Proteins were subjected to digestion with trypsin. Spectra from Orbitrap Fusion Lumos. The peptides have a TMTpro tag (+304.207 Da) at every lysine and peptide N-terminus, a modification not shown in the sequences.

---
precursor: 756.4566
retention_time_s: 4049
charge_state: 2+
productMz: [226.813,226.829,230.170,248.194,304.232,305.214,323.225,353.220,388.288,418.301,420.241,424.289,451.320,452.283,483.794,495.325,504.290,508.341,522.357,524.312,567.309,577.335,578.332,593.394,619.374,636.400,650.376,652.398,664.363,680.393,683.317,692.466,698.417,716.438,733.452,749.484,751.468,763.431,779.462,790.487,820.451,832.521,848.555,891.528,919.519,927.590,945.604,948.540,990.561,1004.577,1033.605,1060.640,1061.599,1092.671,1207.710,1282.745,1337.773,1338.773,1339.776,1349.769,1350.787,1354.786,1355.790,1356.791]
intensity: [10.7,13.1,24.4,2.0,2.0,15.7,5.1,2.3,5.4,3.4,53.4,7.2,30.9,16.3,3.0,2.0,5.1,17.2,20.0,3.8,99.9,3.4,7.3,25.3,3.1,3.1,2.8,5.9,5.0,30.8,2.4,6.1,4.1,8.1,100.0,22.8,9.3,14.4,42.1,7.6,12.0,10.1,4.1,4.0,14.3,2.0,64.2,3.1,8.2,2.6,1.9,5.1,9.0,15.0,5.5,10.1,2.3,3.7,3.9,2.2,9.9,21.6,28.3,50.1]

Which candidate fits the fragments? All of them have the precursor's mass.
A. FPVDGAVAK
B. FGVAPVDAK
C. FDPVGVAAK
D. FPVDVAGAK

C fits best.

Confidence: 99%
Fragment matches:
305.214  intact tag
353.220  internal-PVGV
424.289  a1
451.320  y1
452.283  b1
522.357  y2
567.309  b2
593.394  y3
664.363  b3
692.466  y4
749.484  y5
763.431  b4
820.451  b5
848.555  y6
891.528  a6
919.519  b6
945.604  y7
990.561  b7
1033.605  a8
1060.640  y8
1061.599  b8